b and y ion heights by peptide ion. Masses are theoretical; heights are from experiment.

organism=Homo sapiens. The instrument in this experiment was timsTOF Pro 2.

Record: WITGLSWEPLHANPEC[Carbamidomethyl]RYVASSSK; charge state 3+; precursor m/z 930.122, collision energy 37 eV
1109.521 | 100.0 <y19^2+>
1194.574 | 83.0 <y21^2+>
844.435 | 80.9 <b7>
1245.098 | 79.8 <y22^2+>
571.324 | 77.6 <b5>
897.479 | 45.8 <y8>
658.356 | 19.2 <b6>

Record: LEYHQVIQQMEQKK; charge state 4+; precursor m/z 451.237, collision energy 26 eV
332.178 | 100.0 <y5^2+>
532.309 | 81.8 <y4>
919.467 | 58.2 <y7>
570.296 | 57.6 <b9^2+>
663.349 | 57.6 <y5>
764.367 | 52.7 <b12^2+>
770.383 | 49.1 <b6>
403.266 | 45.5 <y3>
883.467 | 45.5 <b7>
275.208 | 42.4 <y2>
1032.551 | 38.8 <y8>
460.237 | 36.4 <y7^2+>
543.256 | 34.5 <b4>
671.315 | 33.3 <b5>
791.408 | 30.3 <y6>

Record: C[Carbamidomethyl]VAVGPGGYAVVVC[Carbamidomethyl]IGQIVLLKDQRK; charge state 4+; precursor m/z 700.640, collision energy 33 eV
698.329 | 100.0 <b8>
705.943 | 92.8 <y12^2+>
649.401 | 87.6 <y11^2+>
885.027 | 82.8 <y15^2+>
835.493 | 77.2 <y14^2+>
970.080 | 65.9 <y17^2+>
450.785 | 62.7 <y7^2+>
785.958 | 61.0 <y13^2+>
1031.498 | 57.9 <b11>
546.299 | 53.1 <y4>
934.561 | 52.4 <y16^2+>
861.392 | 49.3 <b9>
932.429 | 45.9 <b10>
260.106 | 41.4 <b2>
1297.795 | 39.6 <y11>
430.212 | 36.9 <b4>
674.394 | 33.1 <y5>
641.308 | 32.4 <b7>
431.272 | 31.0 <y3>
331.143 | 29.7 <b3>
1080.122 | 29.3 <y19^2+>
584.286 | 27.6 <b6>
1051.611 | 27.6 <y18^2+>
999.631 | 26.6 <y8>
787.478 | 24.8 <y6>
487.233 | 22.4 <b5>
900.562 | 19.7 <y7>
1112.715 | 16.6 <y9>
1130.566 | 12.4 <b12>
1570.910 | 12.4 <y13>
500.319 | 3.1 <y8^2+>

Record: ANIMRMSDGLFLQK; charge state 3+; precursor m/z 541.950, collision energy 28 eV
597.819 | 100.0 <y10^2+>
719.881 | 89.6 <y12^2+>
976.434 | 63.4 <b9>
324.708 | 56.8 <y5^2+>
776.902 | 54.0 <y13^2+>
663.339 | 49.3 <y11^2+>
275.171 | 45.5 <y2>
299.171 | 43.7 <b3>
804.385 | 41.8 <b7>
388.255 | 39.4 <y3>
535.324 | 38.0 <y4>
717.353 | 36.6 <b6>
675.339 | 31.9 <b12^2+>
705.429 | 31.4 <y6>
820.456 | 31.4 <y7>
907.488 | 31.4 <y8>
1038.529 | 29.1 <y9>
919.412 | 16.9 <b8>

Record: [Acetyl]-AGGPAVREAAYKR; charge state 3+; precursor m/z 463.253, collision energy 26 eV
580.830 | 100.0 <y10^2+>
447.251 | 99.5 <y7^2+>
369.201 | 88.1 <y6^2+>
269.161 | 73.7 <y4^2+>
537.314 | 44.8 <y4>
651.357 | 40.7 <b7>
780.400 | 34.0 <b8>
893.495 | 25.8 <y7>
466.277 | 4.6 <y3>

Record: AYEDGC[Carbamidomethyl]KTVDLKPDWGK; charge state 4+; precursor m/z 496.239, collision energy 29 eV
422.240 | 100.0 <y7^2+>
365.698 | 85.4 <y6^2+>
809.898 | 80.4 <y14^2+>
602.293 | 79.1 <y5>
1057.568 | 73.4 <y9>
752.385 | 70.3 <y13^2+>
390.214 | 64.6 <y3>
843.472 | 57.0 <y7>
505.241 | 46.2 <y4>
730.388 | 40.5 <y6>
958.499 | 39.9 <y8>
1158.615 | 34.8 <y10>

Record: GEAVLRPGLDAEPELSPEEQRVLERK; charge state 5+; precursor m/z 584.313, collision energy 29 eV
642.357 | 100.0 <y10^2+>
685.873 | 93.7 <y11^2+>
593.831 | 66.9 <y9^2+>
529.309 | 41.4 <y8^2+>
362.211 | 39.9 <b7^2+>
464.788 | 39.9 <y7^2+>
540.296 | 38.1 <b11^2+>
303.214 | 37.2 <y2>
626.362 | 37.2 <b6>
855.463 | 35.4 <y14^2+>
258.108 | 34.5 <b3>
806.936 | 30.3 <y13^2+>
400.759 | 29.4 <y6^2+>
357.177 | 29.1 <b4>
742.415 | 29.1 <y12^2+>
1079.584 | 28.5 <b11>
893.520 | 28.2 <b9>
723.415 | 26.7 <b7>
1208.627 | 26.4 <b12>
604.817 | 24.9 <b12^2+>
717.865 | 22.8 <b14^2+>
1013.016 | 20.1 <y17^2+>
470.261 | 15.6 <b5>
1008.547 | 13.2 <b10>

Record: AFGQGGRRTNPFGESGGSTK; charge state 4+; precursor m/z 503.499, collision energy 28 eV
415.723 | 100.0 <b8^2+>
810.387 | 94.6 <b16^2+>
335.193 | 89.2 <y3>
673.839 | 79.2 <b13^2+>
738.361 | 79.2 <b14^2+>
404.193 | 77.7 <b4>
392.214 | 73.8 <y4>
804.398 | 73.1 <y16^2+>
466.246 | 70.0 <b9^2+>
483.730 | 69.2 <y10^2+>
674.337 | 69.2 <b7>
523.268 | 63.9 <b10^2+>
645.329 | 60.8 <b12^2+>
449.235 | 55.4 <y5>
536.267 | 48.5 <y6>
591.275 | 42.3 <y12^2+>
722.332 | 16.9 <y8>

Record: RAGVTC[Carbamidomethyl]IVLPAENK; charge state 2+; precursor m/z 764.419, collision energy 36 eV
558.288 | 100.0 <y5>
770.441 | 56.5 <y7>
857.466 | 53.2 <b8>
970.550 | 49.8 <b9>
390.198 | 45.1 <y3>
671.372 | 40.5 <y6>
758.398 | 28.3 <b7>
1138.640 | 26.6 <b11>
1043.555 | 24.9 <y9>
261.156 | 22.4 <y2>
645.314 | 16.0 <b6>
1381.726 | 14.8 <b13>
1267.683 | 8.4 <b12>

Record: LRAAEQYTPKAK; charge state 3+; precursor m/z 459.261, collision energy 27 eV
443.298 | 100.0 <y4>
335.188 | 56.3 <b6^2+>
270.192 | 39.9 <b2>
707.409 | 33.8 <y6>
832.431 | 30.5 <b7>
541.309 | 26.3 <b5>
669.368 | 21.1 <b6>
544.345 | 4.2 <y5>